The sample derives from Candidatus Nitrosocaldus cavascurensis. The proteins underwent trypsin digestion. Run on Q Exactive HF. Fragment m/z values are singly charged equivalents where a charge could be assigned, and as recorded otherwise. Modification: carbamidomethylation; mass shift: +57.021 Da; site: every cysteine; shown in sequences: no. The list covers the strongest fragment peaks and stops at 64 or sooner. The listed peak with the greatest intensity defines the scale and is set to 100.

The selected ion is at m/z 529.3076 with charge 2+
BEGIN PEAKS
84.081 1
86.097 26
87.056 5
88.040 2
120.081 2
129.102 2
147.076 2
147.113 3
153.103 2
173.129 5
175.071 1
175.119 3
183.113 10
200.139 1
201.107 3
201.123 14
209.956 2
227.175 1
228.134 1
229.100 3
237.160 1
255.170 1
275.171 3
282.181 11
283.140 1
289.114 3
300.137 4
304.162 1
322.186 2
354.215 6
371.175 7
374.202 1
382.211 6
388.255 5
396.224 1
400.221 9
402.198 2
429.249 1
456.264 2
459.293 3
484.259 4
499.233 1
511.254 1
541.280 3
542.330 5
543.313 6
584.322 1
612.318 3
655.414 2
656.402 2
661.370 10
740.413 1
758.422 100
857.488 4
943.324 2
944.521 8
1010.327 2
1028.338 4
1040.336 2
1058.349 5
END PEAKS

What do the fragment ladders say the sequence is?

A precursor at m/z 529.3076 with charge 2+ means a neutral mass of 1056.601 Da.

From a start of water plus a proton (19.018), the y ions read from the C-terminal end:
y1 147.113: +128.095 = K
y ion 275.171: +128.058 = perhaps Q, or A + G (order unknown)
y ion 388.255: +113.084 = L/I
y ion 459.293: +71.038 = A
y ion 661.370: +202.077 = perhaps A + M, or D + S, or T + T (order unknown)
y ion 758.422: +97.052 = P
y ion 857.488: +99.066 = V
y ion 944.521: +87.033 = S
Last y ion to whole peptide (MH+): 113.09 = L/I

From these steps alone: LSVP<gap 202.077>AL<gap 128.058>K. Read L as L or I.

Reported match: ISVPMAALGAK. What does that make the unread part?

Gap 202.077 -> MA (202.078)
Gap 128.058 -> GA (128.059)
Calculated mass 1056.600 Da; observed 1056.601 Da.

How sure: confident, 99%
Matched peaks: K-NH3 immonium = 84.08 | L/I immonium = 86.10 | y1-H2O = 129.10 | y1 = 147.11 | a2 = 173.13 | b2-H2O = 183.11 | y2-H2O = 200.14 | int PM-CO = 201.11 | b2 = 201.12 | int PM = 229.10 | y3 = 275.17 | b3-H2O = 282.18 | int PMA = 300.14 | int PMAA = 371.18 | y4 = 388.26 | y9++ = 429.25 | y5 = 459.29 | int PMAAL = 484.26 | int PMAALG = 541.28 | y7 = 661.37 | y8 = 758.42 | y9 = 857.49 | y10 = 944.52